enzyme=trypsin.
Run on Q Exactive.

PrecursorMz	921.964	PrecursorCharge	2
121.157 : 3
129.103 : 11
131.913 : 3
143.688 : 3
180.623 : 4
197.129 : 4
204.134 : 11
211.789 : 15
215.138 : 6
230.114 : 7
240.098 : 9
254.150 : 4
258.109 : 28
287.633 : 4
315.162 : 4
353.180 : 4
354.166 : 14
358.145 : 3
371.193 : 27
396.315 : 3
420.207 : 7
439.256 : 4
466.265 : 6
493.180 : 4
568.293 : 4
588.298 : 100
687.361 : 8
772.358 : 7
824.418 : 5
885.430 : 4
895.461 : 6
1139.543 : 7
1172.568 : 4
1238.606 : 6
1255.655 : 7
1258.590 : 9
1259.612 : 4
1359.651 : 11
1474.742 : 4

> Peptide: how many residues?
17 residues in total.

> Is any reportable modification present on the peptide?
No.

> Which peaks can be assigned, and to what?
y2 (204.134) | y4 (420.207) | y6 (588.298) | y7 (687.361) | y8 (824.418) | y9 (895.461) | y12 (1258.590) | y13 (1359.651) | b2 (258.109) | b3 (371.193) | y1-H2O (129.103) | y3-H2O (315.162) | b2-H2O (240.098) | b3-H2O (353.180) | b3-NH3 (354.166) | b4-H2O (466.265) | b5-NH3 (568.293) | b10-NH3 (1139.543) | b11-NH3 (1238.606) | a2 (230.114) | internal VP (197.129) | internal LT (215.138)

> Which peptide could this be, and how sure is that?
#1 QELLTSFEAHVPASEGK [99%]

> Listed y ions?
y2, y4, y6, y7, y8, y9, y12 and y13.

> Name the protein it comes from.
GTPase HflX (hflX, P94478), residues 361 to 377.

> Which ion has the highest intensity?
The ion y6 accounts for m/z 588.298: the last 6 residues (PASEGK), charge 1+.

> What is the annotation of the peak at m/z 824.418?
The identity of the m/z 824.418 peak is y8: the last 8 residues (HVPASEGK), charge 1+.